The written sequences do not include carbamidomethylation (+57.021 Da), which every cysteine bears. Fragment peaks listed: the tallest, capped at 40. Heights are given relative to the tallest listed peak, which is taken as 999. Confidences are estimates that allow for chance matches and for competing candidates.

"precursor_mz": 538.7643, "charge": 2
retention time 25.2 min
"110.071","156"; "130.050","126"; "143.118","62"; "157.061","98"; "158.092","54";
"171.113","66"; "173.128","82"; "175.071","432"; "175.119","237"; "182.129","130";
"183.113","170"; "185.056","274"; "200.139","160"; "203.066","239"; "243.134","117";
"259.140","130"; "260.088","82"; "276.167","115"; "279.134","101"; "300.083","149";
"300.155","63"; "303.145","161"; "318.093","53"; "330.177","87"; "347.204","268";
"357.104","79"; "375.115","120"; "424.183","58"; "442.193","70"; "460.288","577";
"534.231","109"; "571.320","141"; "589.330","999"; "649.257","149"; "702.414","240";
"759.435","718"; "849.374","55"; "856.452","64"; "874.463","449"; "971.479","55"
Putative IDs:
- DSDGLELATR (confidence 99%)
Modified residues: none
Monoisotopic mass: 1075.5146 Da
Error: -0.5 ppm
Share of listed intensity explained: 78%
Source protein: Uncharacterized protein (D2DT20)
Precursor neutral mass: 1075.514 Da
Cleavage: one end was not made by the enzyme
Order taken from the database: D1-S2
Ions assigned: 589.330 y5, 759.435 y7, 460.288 y4, 874.463 y8, 175.071 a2, 185.056 b2-H2O, 347.204 y3, 702.414 y6, 203.066 b2, 175.119 y1, 300.083 b3-H2O, 571.320 y5-H2O, 259.140 y2-NH3, 375.115 b4, 243.134 int LE, 276.167 y2, 330.177 y3-NH3, 260.088 int SDG, 357.104 b4-H2O, 171.113 int GL, 856.452 y8-H2O, 300.155 int GLE, 143.118 int GL-CO, 158.092 y1-NH3, 318.093 b3

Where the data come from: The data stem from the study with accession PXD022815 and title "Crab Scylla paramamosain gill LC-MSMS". In terms of species, the sample is from Scylla paramamosain. Enzymatic digestion was performed using trypsin. Setup: Orbitrap Fusion Lumos, HCD.